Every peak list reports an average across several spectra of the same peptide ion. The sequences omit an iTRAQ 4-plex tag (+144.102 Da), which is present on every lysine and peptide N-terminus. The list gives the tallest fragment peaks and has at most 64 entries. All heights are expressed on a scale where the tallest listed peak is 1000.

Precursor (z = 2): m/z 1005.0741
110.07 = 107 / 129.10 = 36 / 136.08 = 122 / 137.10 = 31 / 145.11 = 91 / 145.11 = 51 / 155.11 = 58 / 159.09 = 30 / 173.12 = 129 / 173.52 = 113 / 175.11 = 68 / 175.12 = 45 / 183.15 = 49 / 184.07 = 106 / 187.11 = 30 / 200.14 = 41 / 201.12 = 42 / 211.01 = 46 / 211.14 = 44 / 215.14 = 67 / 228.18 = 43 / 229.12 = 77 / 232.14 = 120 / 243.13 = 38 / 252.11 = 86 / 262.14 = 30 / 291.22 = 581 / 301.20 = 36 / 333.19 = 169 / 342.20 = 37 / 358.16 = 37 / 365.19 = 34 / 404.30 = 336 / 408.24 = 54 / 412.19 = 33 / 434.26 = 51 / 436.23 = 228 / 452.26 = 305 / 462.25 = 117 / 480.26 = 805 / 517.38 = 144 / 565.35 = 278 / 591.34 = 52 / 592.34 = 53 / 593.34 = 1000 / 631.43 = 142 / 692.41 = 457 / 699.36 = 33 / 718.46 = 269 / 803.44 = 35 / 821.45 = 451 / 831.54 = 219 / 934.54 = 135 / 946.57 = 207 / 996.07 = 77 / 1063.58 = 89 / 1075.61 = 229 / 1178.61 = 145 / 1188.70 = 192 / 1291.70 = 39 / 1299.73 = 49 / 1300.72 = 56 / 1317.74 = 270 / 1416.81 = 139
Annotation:
| m/z | ion |
|---|---|
| 593.34 | b4 |
| 480.26 | b3 |
| 291.22 | y1 |
| 692.41 | b5 |
| 821.45 | b6 |
| 404.30 | y2 |
| 452.26 | a3 |
| 565.35 | a4 |
| 1317.74 | y10 |
| 718.46 | y5 |
| 1075.61 | y8 |
| 831.54 | y6 |
| 946.57 | y7 |
| 1188.70 | y9 |
| 333.19 | b2 |
| 1178.61 | b9 |
| 517.38 | y3 |
| 631.43 | y4 |
| 1416.81 | y11 |
| 934.54 | b7 |
| 232.14 | b1 |
| 462.25 | b3-H2O |
| 145.11 | whole tag |
| 1063.58 | b8 |
| 996.07 | parent-H2O 2+ |
| 229.12 | int. VE |
| 215.14 | int. EL-CO |
| 1300.72 | y10-NH3 |
| 1299.73 | y10-H2O |
| 201.12 | int. IS |
| 1291.70 | b10 |
| 243.13 | int. EL |
| 342.20 | int. LVE |
| 358.16 | int. LED |
| 803.44 | b6-H2O |
First choice: STFLVELEDISNLLK
Conf.: almost certain
Intensity explained: 80% | Cleavages seen: 14 of 14

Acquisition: The material is from Plasmodium falciparum. These are HCD spectra.